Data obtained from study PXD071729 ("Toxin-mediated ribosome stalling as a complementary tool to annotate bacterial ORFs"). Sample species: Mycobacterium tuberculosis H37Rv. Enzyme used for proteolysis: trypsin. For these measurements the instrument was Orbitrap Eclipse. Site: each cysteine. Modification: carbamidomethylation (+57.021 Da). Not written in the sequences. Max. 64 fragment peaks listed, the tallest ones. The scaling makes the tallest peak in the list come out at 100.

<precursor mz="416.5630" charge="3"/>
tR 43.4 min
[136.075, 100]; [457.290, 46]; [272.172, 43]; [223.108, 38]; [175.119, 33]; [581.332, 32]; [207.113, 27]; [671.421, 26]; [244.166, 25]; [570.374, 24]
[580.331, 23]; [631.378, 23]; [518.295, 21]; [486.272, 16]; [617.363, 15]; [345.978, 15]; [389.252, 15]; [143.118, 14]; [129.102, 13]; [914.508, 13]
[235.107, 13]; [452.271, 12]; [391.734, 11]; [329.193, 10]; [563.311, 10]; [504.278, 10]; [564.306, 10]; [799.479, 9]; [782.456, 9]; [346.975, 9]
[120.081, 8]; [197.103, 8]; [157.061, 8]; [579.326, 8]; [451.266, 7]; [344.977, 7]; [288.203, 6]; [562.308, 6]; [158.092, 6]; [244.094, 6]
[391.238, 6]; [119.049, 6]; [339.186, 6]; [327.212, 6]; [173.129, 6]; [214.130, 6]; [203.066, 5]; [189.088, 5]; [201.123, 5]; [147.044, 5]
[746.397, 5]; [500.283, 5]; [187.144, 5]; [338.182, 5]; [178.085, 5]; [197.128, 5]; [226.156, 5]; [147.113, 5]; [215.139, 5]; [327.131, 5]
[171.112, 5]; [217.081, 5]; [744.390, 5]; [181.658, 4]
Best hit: YAVDQTIGRPK
Estimated confidence: confident, 99%
Also possible: nothing close
Mods: none | Molecular formula: C55H90N16O17 | Intensity explained: 39% | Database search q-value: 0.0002 | Protein's organism: Mycobacterium tuberculosis | Observed mass: 1246.667 Da
Fragment assignments:
immonium Y 136.075
y4 457.290
a2 207.113
y6 671.421
y2 244.166
y5 570.374
y1-H2O 129.102
y8 914.508
b2 235.107
y7-NH3²⁺ 391.734
y7 799.479
y7-NH3 782.456
y7-H2O²⁺ 391.238
y6-H2O²⁺ 327.212
y2-H2O 226.156
y1 147.113